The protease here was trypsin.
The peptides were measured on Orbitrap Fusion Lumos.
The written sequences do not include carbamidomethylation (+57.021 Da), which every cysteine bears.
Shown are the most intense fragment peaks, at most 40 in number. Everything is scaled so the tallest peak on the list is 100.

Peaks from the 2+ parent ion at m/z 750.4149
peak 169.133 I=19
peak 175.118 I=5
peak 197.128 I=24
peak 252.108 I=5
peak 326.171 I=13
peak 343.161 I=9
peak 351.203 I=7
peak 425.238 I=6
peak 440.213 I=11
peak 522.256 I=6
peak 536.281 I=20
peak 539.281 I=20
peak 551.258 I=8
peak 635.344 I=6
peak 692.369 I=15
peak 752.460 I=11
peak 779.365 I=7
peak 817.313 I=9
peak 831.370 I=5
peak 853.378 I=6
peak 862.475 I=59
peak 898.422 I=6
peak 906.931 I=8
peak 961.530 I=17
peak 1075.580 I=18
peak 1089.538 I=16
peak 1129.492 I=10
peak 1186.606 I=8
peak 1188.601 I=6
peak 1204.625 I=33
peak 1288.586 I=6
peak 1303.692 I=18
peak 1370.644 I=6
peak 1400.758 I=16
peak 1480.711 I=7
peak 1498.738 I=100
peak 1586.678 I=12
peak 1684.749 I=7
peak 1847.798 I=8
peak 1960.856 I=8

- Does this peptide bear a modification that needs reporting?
  Negative.

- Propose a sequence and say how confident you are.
  VPVENVLGGVGQGFK
Est. probability: 99%

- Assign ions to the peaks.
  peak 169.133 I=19 a2
peak 175.118 I=5 n/a
peak 197.128 I=24 b2
peak 252.108 I=5 n/a
peak 326.171 I=13 internal-PVE
peak 343.161 I=9 internal-VEN
peak 351.203 I=7 y3
peak 425.238 I=6 b4
peak 440.213 I=11 internal-PVEN
peak 522.256 I=6 b5-17
peak 536.281 I=20 y5
peak 539.281 I=20 b5
peak 551.258 I=8 n/a
peak 635.344 I=6 y6
peak 692.369 I=15 y7
peak 752.460 I=11 n/a
peak 779.365 I=7 n/a
peak 817.313 I=9 n/a
peak 831.370 I=5 n/a
peak 853.378 I=6 n/a
peak 862.475 I=59 y9
peak 898.422 I=6 n/a
peak 906.931 I=8 n/a
peak 961.530 I=17 y10
peak 1075.580 I=18 y11
peak 1089.538 I=16 n/a
peak 1129.492 I=10 n/a
peak 1186.606 I=8 y12-18
peak 1188.601 I=6 n/a
peak 1204.625 I=33 y12
peak 1288.586 I=6 n/a
peak 1303.692 I=18 y13
peak 1370.644 I=6 n/a
peak 1400.758 I=16 y14
peak 1480.711 I=7 n/a
peak 1498.738 I=100 n/a
peak 1586.678 I=12 n/a
peak 1684.749 I=7 n/a
peak 1847.798 I=8 n/a
peak 1960.856 I=8 n/a

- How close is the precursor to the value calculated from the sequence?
  +0.6 ppm, based on a calculated m/z of 750.4145.